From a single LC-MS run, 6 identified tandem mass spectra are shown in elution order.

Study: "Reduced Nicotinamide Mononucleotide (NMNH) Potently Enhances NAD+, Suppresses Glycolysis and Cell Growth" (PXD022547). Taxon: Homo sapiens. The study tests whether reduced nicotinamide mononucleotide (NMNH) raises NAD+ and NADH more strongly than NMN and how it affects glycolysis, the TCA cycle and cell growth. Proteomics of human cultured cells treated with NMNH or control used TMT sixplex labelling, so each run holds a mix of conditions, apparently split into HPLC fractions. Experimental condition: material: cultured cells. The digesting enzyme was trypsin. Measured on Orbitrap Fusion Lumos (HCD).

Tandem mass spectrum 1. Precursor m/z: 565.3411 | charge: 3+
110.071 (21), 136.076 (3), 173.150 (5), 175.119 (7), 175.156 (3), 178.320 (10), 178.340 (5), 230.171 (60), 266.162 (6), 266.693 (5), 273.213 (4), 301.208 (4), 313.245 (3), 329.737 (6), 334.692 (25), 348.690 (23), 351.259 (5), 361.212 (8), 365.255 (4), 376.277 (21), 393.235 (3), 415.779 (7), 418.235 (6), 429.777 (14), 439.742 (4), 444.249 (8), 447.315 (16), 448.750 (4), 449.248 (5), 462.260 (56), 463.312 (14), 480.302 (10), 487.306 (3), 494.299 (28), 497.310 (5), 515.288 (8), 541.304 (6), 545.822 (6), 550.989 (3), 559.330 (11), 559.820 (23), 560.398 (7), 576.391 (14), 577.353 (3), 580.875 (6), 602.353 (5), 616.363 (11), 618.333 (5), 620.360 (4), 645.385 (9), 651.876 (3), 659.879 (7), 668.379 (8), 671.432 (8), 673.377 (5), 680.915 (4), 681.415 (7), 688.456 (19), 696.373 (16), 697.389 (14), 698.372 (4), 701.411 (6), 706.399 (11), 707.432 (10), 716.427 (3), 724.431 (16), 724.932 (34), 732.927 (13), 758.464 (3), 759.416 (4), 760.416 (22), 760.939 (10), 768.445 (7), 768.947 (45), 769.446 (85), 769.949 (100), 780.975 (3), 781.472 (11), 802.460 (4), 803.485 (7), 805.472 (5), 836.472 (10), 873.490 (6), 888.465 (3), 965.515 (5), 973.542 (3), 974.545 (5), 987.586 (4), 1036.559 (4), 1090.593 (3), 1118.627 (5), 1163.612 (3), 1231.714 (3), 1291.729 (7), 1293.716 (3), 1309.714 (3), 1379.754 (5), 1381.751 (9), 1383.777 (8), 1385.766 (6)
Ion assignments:
230.171: whole tag
494.299: b5++
559.820: b6++
376.277: y1
429.777: b4++
576.391: y3
463.312: y2
616.363: b7++
836.472: y5
707.432: y4
659.879: b8++
329.737: b2++
1118.627: b6
965.515: y6
301.208: b1
987.586: b5
273.213: a1
1036.559: y7
365.255: b3++
1231.714: b7
Best match: [TMT6plex]-AK[TMT6plex]AEEMLSK[TMT6plex], 99%
Precursor mass error: -2.2 ppm | Explained intensity: 22% | Cleavages seen: 8 of 8 | From protein: Growth factor receptor-bound protein 2 (GRB2, P62993) | Organism: Homo sapiens | Stretches of unproven order: none

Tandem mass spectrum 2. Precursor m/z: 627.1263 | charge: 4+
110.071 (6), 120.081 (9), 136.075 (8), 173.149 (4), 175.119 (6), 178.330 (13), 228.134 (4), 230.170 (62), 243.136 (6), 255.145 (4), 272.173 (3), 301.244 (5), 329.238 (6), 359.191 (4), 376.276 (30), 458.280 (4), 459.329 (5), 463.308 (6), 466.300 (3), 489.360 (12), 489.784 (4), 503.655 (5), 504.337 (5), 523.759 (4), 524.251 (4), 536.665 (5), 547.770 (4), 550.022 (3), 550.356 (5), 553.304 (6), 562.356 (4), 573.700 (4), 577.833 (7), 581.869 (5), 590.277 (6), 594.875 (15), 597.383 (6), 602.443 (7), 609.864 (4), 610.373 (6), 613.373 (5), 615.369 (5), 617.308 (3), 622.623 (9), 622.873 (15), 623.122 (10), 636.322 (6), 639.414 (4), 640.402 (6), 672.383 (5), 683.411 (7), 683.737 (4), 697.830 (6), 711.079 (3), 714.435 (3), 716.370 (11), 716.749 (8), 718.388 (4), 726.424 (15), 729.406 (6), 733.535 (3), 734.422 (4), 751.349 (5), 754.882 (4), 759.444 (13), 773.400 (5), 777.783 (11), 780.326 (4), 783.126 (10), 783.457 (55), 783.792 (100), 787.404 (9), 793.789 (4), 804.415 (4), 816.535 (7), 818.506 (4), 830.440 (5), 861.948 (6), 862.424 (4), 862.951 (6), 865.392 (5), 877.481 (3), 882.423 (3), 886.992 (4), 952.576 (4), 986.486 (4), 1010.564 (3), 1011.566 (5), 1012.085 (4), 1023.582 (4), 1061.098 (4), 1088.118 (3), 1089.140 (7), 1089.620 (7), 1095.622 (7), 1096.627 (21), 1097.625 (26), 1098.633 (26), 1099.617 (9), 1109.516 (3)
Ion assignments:
230.170: whole tag
376.276: y1
726.424: y13+++
622.873: prec-NH3++++
716.370: b4
623.122: prec-NH3++++ 13C
622.623: prec-H2O++++
787.404: b5
1089.140: y13++
683.411: y12+++
729.406: b9++
640.402: y11+++
597.383: y10+++
329.238: b1
830.440: b11++
581.869: y6++
550.356: y8+++ 13C
301.244: a1
459.329: y4++
672.383: b8++
986.486: b7
458.280: b2
886.992: b12++
573.700: y9+++
550.022: y8+++
733.535: y2
Best match: [TMT6plex]-VEEEAAQK[TMT6plex]NMALK[TMT6plex]K[TMT6plex], 99%
Precursor mass error: -1.9 ppm | Explained intensity: 29% | Cleavages seen: 13 of 13 | From protein: Myosin-9 (MYH9, P35579) | Organism: Homo sapiens | Stretches of unproven order: none

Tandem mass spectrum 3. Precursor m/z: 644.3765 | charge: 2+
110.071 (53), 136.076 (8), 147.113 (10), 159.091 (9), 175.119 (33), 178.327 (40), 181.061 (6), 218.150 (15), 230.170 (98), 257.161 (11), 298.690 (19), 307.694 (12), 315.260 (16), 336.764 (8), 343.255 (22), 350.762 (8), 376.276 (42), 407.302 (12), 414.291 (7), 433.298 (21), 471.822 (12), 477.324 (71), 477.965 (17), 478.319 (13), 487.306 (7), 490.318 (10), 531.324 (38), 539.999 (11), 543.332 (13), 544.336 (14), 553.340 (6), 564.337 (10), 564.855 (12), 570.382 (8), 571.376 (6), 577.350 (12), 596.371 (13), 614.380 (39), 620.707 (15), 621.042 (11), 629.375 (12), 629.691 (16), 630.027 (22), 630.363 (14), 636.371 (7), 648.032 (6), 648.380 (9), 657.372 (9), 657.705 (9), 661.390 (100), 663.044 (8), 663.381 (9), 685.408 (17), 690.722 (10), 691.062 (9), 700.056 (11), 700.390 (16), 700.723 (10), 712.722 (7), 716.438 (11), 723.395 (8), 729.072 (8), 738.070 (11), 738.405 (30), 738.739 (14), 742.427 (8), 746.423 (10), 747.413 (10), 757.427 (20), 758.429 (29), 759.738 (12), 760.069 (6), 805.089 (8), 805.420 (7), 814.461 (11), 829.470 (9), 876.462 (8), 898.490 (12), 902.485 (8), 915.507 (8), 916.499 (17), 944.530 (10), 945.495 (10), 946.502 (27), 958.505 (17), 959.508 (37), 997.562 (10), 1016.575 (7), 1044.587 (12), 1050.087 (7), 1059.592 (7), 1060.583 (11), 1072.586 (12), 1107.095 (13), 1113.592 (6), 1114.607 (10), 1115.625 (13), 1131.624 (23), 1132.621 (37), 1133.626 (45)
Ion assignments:
230.170: whole tag
531.324: y5
175.119: y1
343.255: b1
757.427: b5
315.260: a1
543.332: b3
257.161: y2-NH3
945.495: y9
915.507: b7
414.291: b2
Best match: [TMT6plex]-IAEVDASVVR, 90%
Precursor mass error: -1.0 ppm | Explained intensity: 17% | Cleavages seen: 6 of 9 | From protein: Cytochrome b-c1 complex subunit 1, mitochondrial (UQCRC1, P31930) | Organism: Homo sapiens | Stretches of unproven order: V4-D5, A6-S7

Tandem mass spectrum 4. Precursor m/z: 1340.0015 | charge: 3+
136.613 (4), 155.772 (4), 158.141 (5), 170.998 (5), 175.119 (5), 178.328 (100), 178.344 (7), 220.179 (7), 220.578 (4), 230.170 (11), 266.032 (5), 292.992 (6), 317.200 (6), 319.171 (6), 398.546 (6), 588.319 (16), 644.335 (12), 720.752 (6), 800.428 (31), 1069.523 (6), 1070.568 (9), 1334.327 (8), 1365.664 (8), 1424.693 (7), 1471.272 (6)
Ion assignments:
800.428: y8
588.319: b4
644.335: y6
230.170: whole tag
1070.568: y20++
1365.664: b11
1334.327: prec-NH3+++
1424.693: b24++
1069.523: y11
319.171: y3
317.200: b1
175.119: y1
Best match: [TMT6plex]-SVGDGETVEFDVVEGEK[TMT6plex]GAEAANVTGPDGVPVEGSR, 90%
Precursor mass error: -0.7 ppm | Explained intensity: 43% | Cleavages seen: 10 of 35 | From protein: Y-box-binding protein 3 (YBX3, P16989) | Organism: Homo sapiens | Stretches of unproven order: V2-D4, G5-D11, V12-E16, K17-V24, G26-D28, G29-V30, P31-E33, G34-S35

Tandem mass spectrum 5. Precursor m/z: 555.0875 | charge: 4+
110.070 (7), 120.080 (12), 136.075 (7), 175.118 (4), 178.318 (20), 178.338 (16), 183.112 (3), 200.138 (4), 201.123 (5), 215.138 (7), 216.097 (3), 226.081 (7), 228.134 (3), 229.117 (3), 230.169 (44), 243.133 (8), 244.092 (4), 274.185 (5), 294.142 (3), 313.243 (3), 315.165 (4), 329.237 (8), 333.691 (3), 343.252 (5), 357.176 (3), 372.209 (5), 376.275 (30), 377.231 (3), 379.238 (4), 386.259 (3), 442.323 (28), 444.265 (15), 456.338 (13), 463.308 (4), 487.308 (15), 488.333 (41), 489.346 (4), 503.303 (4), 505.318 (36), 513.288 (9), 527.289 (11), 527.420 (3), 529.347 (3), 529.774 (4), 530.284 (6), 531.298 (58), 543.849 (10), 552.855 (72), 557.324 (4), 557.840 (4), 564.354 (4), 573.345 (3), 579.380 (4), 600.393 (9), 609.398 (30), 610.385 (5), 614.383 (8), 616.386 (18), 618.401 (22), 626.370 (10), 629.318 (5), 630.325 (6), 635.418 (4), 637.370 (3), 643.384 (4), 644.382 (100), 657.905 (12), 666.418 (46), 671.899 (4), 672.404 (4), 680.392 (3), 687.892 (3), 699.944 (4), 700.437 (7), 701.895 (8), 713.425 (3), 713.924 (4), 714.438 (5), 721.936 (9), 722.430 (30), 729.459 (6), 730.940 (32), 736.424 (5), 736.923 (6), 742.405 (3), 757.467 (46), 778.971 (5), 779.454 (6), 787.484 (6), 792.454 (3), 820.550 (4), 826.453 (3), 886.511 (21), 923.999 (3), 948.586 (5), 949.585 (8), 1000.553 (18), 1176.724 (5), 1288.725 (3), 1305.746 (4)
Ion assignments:
644.382: b4
552.855: y5++
531.298: b3
757.467: b5
666.418: y7++
230.169: whole tag
488.333: y4++
505.318: y2
730.940: y8++
376.275: y1
722.430: y8-NH3++
609.398: y6++
618.401: y3
886.511: b6
616.386: a4
1000.553: b7
444.265: b2
487.308: y2-H2O
657.905: y7-NH3++
626.370: b4-H2O
543.849: y5-H2O++
513.288: b3-H2O
600.393: y3-H2O
721.936: y8-H2O++
243.133: internal LE
329.237: b1
226.081: internal EN-H2O
215.138: internal LE-CO
787.484: y9++
714.438: internal NLEK[TMT6plex]
778.971: y9-NH3++
201.123: internal SL
503.303: a3
244.092: internal EN
200.138: internal NL-CO
183.112: internal SL-H2O
357.176: internal LEN
216.097: internal EN-CO
228.134: internal NL
Best match: [TMT6plex]-VDSLLENLEK[TMT6plex]IEK[TMT6plex], 99%
Precursor mass error: -1.2 ppm | Explained intensity: 70% | Cleavages seen: 12 of 12 | Stretches of unproven order: none

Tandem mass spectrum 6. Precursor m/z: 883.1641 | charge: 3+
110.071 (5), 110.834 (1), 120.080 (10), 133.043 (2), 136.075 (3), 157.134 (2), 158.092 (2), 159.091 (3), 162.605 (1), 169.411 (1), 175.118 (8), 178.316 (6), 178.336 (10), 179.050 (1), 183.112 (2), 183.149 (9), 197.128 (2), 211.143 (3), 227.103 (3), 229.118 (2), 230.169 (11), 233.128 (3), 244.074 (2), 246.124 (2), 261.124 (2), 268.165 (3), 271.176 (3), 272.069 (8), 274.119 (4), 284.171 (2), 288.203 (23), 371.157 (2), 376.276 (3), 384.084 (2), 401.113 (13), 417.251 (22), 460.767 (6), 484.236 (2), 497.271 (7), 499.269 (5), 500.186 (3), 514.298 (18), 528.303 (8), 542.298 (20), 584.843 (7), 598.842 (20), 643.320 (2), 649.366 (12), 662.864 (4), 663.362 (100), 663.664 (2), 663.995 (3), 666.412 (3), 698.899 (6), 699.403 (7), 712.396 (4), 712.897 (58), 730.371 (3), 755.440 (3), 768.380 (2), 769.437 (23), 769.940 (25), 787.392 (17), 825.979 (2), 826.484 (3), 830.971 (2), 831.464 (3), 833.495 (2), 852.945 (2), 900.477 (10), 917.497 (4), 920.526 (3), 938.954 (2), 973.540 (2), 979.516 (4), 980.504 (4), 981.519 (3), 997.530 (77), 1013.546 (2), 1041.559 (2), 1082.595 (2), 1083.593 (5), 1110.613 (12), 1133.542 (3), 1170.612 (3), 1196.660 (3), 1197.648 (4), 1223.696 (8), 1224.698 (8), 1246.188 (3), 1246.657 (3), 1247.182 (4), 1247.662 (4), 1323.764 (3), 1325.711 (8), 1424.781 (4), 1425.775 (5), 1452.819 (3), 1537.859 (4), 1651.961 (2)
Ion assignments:
663.362: b7++
997.530: y9
712.897: b8++
769.940: b9++ 13C
769.437: b9++
288.203: y2
598.842: b6++
542.298: b5++
514.298: y4
787.392: y7
1110.613: y10
230.169: whole tag
900.477: y8
183.149: internal LP-CO
1325.711: b7
1224.698: y11 13C
1223.696: y11
175.118: y1
497.271: y4-NH3
460.767: b4++
1425.775: b8 13C
499.269: y9++
1083.593: b5
980.504: y9-NH3
1424.781: b8
1537.859: b9
979.516: y9-H2O
136.075: immonium Y
227.103: internal EP
271.176: y2-NH3
268.165: internal PLG
211.143: internal LP
826.484: b10++ 13C
920.526: b4
730.371: y6
229.118: internal EV
825.979: b10++
371.157: internal GSEP
484.236: internal PLGSE
833.495: b3
158.092: y1-NH3
Best match: [TMT6plex]-MK[TMT6plex]DSYIEVLLPLGSEPELR, 99%
Precursor mass error: -0.1 ppm | Explained intensity: 70% | Cleavages seen: 14 of 18 | From protein: Acyl-coenzyme A thioesterase 9, mitochondrial (ACOT9, Q9Y305) | Organism: Homo sapiens | Stretches of unproven order: M1-D3, S14-E15, P16-E17